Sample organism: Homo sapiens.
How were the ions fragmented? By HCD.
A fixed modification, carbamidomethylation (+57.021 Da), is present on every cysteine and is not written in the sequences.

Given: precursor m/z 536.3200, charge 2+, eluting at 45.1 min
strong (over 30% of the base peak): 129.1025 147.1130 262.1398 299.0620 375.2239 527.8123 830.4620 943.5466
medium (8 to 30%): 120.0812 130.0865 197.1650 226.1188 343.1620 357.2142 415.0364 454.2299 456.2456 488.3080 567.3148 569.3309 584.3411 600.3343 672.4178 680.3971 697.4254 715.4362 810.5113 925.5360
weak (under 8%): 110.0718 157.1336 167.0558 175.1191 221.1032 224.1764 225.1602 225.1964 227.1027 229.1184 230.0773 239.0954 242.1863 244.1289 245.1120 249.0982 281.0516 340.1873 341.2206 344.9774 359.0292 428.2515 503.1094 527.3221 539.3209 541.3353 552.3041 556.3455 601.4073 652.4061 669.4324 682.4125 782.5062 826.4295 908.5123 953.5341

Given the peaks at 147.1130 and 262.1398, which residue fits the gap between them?
A difference of 115.0268 is observed; it matches aspartate (D), residue mass 115.0269.

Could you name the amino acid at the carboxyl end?
Lysine, written K.

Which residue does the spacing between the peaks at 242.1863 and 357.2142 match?
The distance between the peaks is 115.0279, which fits the residue mass of aspartate (D), 115.0269.

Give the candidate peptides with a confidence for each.
KLDNILLDK
Estimated confidence: 99%

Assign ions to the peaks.
129.10: y1-H2O | 943.55: y8 | 830.46: y7 | 527.81: precursor-NH3++ | 262.14: y2 | 147.11: y1 | 375.22: y3 | 130.09: y1-NH3 | 488.31: y4 | 925.54: b8 | 343.16: internal LDN | 697.43: b6 | 456.25: internal LDNI | 584.34: b5 | 715.44: y6 | 567.31: b5-NH3 | 810.51: b7 | 357.21: b3 | 454.23: b4-NH3 | 680.40: b6-NH3 | 242.19: b2 | 244.13: y2-H2O | 230.08: internal DN | 556.35: a5 | 225.16: b2-NH3 | 340.19: b3-NH3 | 224.18: b2-H2O | 245.11: y2-NH3 | 527.32: precursor-H2O++ | 908.51: b8-NH3 | 669.43: a6 | 229.12: internal LD | 341.22: internal NIL

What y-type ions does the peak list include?
y1, y2, y3, y4, y6, y7 and y8.